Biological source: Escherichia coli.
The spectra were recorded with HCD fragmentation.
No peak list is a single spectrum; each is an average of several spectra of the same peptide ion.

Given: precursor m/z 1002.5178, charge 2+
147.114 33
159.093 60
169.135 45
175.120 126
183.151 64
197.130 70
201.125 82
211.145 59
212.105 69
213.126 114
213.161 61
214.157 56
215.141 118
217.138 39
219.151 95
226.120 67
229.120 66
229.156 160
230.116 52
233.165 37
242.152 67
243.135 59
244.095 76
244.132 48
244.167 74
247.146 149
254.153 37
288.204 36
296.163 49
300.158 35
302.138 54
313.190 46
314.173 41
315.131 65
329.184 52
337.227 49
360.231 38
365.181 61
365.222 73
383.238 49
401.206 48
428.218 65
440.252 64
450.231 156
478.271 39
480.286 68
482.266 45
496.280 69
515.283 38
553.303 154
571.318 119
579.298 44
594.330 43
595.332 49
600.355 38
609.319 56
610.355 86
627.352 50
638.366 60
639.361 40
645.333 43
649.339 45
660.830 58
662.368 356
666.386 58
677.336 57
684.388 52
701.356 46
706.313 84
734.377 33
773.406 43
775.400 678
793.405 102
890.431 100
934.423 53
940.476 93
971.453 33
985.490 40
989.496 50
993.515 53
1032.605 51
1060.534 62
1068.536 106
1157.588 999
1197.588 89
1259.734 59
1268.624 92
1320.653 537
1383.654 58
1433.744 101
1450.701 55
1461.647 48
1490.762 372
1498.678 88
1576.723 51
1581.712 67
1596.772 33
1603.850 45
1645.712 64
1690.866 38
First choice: Q(+0.98)IASLGIYPAVDPLDSTSR
Certainty: 0.99
Modifications: deamidation on Q1 | Molecular formula: C88H142N22O31 | Theoretical neutral mass: 2003.0211 Da | From protein: ATP synthase subunit beta (atpD, P0ABB4) | Location: 325-343
Interpreted peaks: y1 175.120, internal PL-CO 183.151, internal SL 201.125, internal PL 211.145, a2 215.141, internal LD 229.120, b2 243.135, b3-H2O 296.163, b3 314.173, internal ASLG 329.184, b4 401.206, y4 450.231, b5-H2O 496.280, b6-H2O 553.303, b6 571.318, y11 2+ 579.298, y12 2+ 660.830, b7-H2O 666.386, y7 775.400, y8 890.431, y9 989.496, precursor-H2O 2+ 993.515, y10 1060.534, y11 1157.588, y12 1320.653, y13 1433.744, y14 1490.762, y15 1603.850, y16 1690.866